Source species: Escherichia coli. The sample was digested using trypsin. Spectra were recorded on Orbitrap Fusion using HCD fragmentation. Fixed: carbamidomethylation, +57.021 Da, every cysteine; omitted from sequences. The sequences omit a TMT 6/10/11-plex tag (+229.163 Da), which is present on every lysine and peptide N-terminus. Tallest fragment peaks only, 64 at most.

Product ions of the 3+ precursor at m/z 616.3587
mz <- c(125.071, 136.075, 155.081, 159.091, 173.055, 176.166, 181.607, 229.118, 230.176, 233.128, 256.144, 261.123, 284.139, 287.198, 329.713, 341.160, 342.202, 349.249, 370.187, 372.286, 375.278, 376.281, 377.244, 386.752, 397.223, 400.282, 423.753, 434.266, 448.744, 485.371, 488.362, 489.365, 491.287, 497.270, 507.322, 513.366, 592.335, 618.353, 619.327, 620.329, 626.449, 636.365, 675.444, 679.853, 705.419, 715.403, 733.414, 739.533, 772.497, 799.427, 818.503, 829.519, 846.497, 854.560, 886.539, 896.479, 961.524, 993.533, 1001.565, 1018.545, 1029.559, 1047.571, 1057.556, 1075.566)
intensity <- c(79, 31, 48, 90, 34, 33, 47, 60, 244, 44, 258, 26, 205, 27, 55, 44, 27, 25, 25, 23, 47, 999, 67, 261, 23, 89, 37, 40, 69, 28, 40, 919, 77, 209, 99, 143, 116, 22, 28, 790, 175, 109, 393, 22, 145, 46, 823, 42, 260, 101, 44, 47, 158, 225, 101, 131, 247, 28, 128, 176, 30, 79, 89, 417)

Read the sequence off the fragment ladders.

Given a precursor m/z of 616.3587 and a charge of 3+, the neutral mass equals 1846.054 Da.

For the y series, read from the C-terminus and start from water plus a proton (19.018):
y1 376.281: +357.263 = K(+229.16)
y2 507.322: +131.041 = M
y3 636.365: +129.043 = E
y4 799.427: +163.062 = Y
y5 896.479: +97.052 = P
y6 993.533: +97.054 = P
Beyond the last y ion, up to the whole peptide (MH+): 853.53 = a stretch of undetermined residues

Stepping through the b ions from the N-terminus, beginning from a proton (1.007):
b1 287.198: +286.191 = G with the terminal +229.16
b2 400.282: +113.084 = L/I
b3 513.366: +113.084 = L/I
b4 626.449: +113.083 = L/I
b5 739.533: +113.084 = L/I
b6 854.560: +115.027 = D

The matching peptide is GLILIDPPYEMK; 1846.068 Da is its calculated mass. Caveat: nothing in these steps tells L from I.

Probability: 90%
Peak annotations:
m/z 376.281: y1
m/z 854.560: b6
m/z 497.270: y6^2
m/z 626.449: b4
m/z 513.366: b3
m/z 896.479: y5
m/z 636.365: y3
m/z 799.427: y4
m/z 507.322: y2
m/z 400.282: b2
m/z 448.744: y5^2
m/z 715.403: y10-H2O^2
m/z 739.533: b5
m/z 136.075: Y immonium
m/z 485.371: a3
m/z 993.533: y6
m/z 342.202: int(LID)
m/z 287.198: b1
m/z 372.286: a2
m/z 618.353: y3-H2O